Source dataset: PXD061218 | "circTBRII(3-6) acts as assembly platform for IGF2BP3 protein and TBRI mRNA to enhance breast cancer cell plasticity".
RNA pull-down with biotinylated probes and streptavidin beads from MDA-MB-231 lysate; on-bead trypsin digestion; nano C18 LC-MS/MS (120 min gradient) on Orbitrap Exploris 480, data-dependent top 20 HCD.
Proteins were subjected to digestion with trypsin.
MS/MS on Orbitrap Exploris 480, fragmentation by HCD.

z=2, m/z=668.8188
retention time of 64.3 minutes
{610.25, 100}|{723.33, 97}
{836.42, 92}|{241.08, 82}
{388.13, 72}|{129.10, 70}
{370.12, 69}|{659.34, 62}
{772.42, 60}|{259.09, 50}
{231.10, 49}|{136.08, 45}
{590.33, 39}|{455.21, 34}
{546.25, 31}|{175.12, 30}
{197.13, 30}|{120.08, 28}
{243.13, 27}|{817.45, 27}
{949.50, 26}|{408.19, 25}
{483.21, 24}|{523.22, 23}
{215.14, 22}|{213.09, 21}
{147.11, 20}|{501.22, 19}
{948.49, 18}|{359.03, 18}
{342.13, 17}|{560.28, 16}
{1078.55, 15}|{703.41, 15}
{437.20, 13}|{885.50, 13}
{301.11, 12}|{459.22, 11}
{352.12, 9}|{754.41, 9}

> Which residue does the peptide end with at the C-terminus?
Lysine (K).

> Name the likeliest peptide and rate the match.
- EEEILLSDM[Oxidation]NK (0.99)

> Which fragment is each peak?
- y1-H2O+, 129.10
- y1+, 147.11
- int. EI-CO, 215.14
- a2+, 231.10
- b2-H2O+, 241.08
- int. EI, 243.13
- b2+, 259.09
- b3-H2O+, 370.12
- b3+, 388.13
- y3+, 408.19
- y4-CH4SO+, 459.22
- b4-H2O+, 483.21
- b4+, 501.22
- y4+, 523.22
- y5-CH4SO+, 546.25
- y5+, 610.25
- y6-CH4SO+, 659.34
- y6+, 723.33
- y7-CH4SO+, 772.42
- y7+, 836.42
- y8-CH4SO+, 885.50
- y8+, 949.50
- y9+, 1078.55

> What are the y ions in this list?
y1, y3, y4, y5, y6, y7, y8 and y9.

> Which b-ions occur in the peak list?
b2, b3 and b4.

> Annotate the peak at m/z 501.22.
mz=501.22; ion=b4+; description=the first 4 residues (EEEI), charge 1+

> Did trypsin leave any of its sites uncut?
Count: 0.